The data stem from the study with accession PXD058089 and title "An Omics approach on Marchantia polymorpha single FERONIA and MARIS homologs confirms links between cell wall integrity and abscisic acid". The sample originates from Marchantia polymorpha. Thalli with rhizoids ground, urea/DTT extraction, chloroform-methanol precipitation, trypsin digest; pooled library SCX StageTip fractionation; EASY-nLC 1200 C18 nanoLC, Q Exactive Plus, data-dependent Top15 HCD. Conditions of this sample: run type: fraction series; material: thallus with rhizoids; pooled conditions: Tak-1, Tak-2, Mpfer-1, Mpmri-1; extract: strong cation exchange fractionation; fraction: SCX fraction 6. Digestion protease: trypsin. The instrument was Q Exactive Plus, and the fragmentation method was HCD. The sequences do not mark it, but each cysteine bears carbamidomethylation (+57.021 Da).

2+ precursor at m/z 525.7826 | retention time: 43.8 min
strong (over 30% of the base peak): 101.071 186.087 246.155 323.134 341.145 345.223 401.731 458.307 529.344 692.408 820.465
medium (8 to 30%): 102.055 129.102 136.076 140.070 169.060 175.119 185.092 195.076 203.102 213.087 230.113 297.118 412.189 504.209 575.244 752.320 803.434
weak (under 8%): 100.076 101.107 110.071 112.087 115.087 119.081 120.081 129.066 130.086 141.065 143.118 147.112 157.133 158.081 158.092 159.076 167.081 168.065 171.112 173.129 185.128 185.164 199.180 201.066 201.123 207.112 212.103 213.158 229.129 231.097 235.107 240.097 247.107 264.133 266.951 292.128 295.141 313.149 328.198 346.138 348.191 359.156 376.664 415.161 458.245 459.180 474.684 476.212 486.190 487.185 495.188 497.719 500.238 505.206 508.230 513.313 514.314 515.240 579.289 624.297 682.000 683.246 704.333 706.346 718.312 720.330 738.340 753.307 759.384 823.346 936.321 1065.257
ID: ETQYALVAR
Posterior probability: 99%
PTMs: none | Chemical formula: C46H75N13O15 | Calculated mass: 1049.5506 Da | Precursor mass error: +0.1 ppm | Share of listed intensity explained: 61% | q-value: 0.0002 | Observed mass: 1049.551 Da | Residues the ladder does not order: E1-T2
Peak identities:
immonium Q: 101.071
a1: 102.055
immonium R-NH3: 112.087
immonium Y: 136.076
internal-VA-CO: 143.118
internal-AL-CO: 157.133
y1-NH3: 158.092
internal-VA: 171.112
y1: 175.119
internal-AL: 185.128
internal-LV-CO: 185.164
a2: 203.102
internal-YA-CO: 207.112
internal-TQ-H2O: 212.103
b2-H2O: 213.087
internal-LV: 213.158
y2-NH3: 229.129
internal-TQ: 230.113
b2: 231.097
internal-YA: 235.107
y2: 246.155
internal-QY-CO: 264.133
internal-QY: 292.128
y3-NH3: 328.198
b3-H2O: 341.145
y3: 345.223
internal-YAL: 348.191
b3: 359.156
y4: 458.307
b4-H2O: 504.209
y5: 529.344
b5-H2O: 575.244
y6: 692.408
y7-NH3: 803.434
y7: 820.465